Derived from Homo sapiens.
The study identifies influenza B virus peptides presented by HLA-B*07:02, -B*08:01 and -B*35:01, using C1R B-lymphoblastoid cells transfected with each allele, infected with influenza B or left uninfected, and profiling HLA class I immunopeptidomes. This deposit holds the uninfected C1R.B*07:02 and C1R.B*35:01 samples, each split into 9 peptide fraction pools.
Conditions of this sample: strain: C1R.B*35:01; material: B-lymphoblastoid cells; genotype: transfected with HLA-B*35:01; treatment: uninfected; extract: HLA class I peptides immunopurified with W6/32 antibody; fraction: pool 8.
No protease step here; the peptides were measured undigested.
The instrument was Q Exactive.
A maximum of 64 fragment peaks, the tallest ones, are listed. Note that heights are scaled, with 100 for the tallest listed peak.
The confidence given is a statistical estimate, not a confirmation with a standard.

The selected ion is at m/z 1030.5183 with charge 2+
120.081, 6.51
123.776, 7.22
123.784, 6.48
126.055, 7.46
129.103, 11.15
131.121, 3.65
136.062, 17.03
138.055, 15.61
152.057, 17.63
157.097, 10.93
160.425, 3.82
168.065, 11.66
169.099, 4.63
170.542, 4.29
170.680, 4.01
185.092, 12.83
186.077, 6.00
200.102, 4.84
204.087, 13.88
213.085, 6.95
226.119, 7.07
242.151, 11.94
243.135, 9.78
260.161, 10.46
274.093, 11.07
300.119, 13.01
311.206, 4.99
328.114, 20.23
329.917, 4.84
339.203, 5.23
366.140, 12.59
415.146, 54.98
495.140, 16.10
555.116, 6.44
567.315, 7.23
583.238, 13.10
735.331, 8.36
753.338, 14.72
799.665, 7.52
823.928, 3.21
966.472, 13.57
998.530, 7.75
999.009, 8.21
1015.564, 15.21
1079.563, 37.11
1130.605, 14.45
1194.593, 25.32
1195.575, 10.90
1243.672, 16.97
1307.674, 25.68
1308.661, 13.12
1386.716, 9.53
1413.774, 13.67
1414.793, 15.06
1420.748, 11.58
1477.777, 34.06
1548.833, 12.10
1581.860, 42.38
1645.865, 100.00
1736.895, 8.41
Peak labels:
m/z 260.161: y2
m/z 966.472: y8
m/z 1079.563: y9
m/z 1194.593: y10
m/z 1307.674: y11
m/z 1420.748: y12
m/z 1477.777: y13
m/z 1548.833: y14
m/z 1645.865: y15
m/z 185.092: b2
m/z 300.119: b3
m/z 415.146: b4
m/z 583.238: b6
m/z 753.338: b8
m/z 242.151: y2-H2O
m/z 243.135: y2-NH3
m/z 1015.564: y9-CH4SO
m/z 1243.672: y11-CH4SO
m/z 1413.774: y13-CH4SO
m/z 735.331: b8-H2O
m/z 157.097: a2
m/z 169.099: int PA
m/z 200.102: int AQ
m/z 213.085: int PD
m/z 226.119: int PAG
m/z 328.114: int PDD
m/z 339.203: int PAGL
m/z 567.315: int PAGLLD
m/z 120.081: F immonium
Best hit: SPDDPAGLLDLRQGM[Oxidation]FAQL (confidence 0.99)
PTMs: oxidation on M15 | Mass error: +8.5 ppm | Intensity explained: 62% | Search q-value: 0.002 | Protein: Tumor necrosis factor ligand superfamily member 9 (TNFSF9, P41273) | Residues: 77-95 | Observed mass: 2059.022 Da | Order not shown by the fragments: S1-P2, R12-A17, Q18-L19